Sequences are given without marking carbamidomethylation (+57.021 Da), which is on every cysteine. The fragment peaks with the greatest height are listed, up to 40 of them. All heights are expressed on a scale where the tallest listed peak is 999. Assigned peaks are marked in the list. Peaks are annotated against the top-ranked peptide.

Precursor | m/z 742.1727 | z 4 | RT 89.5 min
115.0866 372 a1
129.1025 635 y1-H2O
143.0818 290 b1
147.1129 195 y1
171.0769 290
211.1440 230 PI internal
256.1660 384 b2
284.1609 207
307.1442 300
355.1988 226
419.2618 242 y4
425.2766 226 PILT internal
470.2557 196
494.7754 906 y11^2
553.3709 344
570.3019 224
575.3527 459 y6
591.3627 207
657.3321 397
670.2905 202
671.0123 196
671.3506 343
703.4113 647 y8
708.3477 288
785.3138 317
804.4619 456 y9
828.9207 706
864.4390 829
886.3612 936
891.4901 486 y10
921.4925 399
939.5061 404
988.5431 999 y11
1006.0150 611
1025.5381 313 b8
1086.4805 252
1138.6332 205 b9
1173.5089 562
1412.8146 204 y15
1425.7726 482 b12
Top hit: [Carbamyl]-VIQLNREELSSLKPILTPSTGAGVGSKK, 40%

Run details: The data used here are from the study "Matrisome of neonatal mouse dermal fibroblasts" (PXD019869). The sample under study is from Mus musculus. Experimental condition: material: extracellular matrix deposited by neonatal dermal fibroblasts; genotype: wild type; extract: decellularized matrix, urea solubilized, deglycosylated, Lys-C/trypsin digest. The enzyme used for digestion was trypsin. Measurements were performed with LTQ Orbitrap Velos as the instrument.